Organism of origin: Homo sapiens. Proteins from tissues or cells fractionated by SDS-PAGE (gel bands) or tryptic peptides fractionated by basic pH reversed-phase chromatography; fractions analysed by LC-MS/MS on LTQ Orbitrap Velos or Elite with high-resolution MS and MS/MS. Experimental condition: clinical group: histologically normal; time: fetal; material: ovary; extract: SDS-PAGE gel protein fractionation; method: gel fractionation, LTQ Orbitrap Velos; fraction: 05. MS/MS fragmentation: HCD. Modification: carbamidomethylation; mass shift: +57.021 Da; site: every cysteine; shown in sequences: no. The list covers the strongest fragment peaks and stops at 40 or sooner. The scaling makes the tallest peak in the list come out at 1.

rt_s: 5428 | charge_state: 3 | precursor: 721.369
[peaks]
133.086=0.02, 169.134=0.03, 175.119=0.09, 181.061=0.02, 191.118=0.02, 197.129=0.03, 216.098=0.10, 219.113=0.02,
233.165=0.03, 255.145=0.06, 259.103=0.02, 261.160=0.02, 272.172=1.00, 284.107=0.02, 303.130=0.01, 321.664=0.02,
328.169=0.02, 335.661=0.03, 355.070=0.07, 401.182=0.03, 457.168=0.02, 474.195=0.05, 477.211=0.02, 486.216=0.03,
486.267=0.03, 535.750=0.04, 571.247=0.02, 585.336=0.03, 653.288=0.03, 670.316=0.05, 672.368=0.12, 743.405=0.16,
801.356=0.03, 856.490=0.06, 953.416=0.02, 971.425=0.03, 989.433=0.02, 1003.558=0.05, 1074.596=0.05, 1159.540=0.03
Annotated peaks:
| m/z | ion |
|---|---|
| 175.119 | y1 +R |
| 272.172 | y2 +P |
| 486.267 | y4 +VD |
| 585.336 | y5 +V |
| 672.368 | y6 +S |
| 743.405 | y7 +A |
| 856.490 | y8 +L |
| 1003.558 | y9 +F |
| 1074.596 | y10 +A |
| 216.098 | b2 +SQ |
| 303.130 | b3 +S |
| 474.195 | b5 +GN |
| 571.247 | b6 +P |
| 670.316 | b7 +V |
| 801.356 | b8 +M |
| 989.433 | b10 +ST |
| 1159.540 | b12 +VA |
| 255.145 | y2-NH3 |
| 457.168 | b5-NH3 |
| 653.288 | b7-NH3 |
| 971.425 | b10-H2O |
| 169.134 | int PV-CO |
| 191.118 | int AF-CO |
| 197.129 | int PV |
| 219.113 | int AF |
| 233.165 | int FL-CO |
| 259.103 | int SGN |
| 261.160 | int FL |
| 328.169 | int PVM |
ID: SQSGNPVMSTVAFLASVVDPR (almost certain)
Modifications: none; Formula: C93H152N26O31S; Intensity explained: 88%; Cleavages seen: 16 of 20; Stretches of unproven order: S1-Q2, G4-N5, S9-T10, V18-D19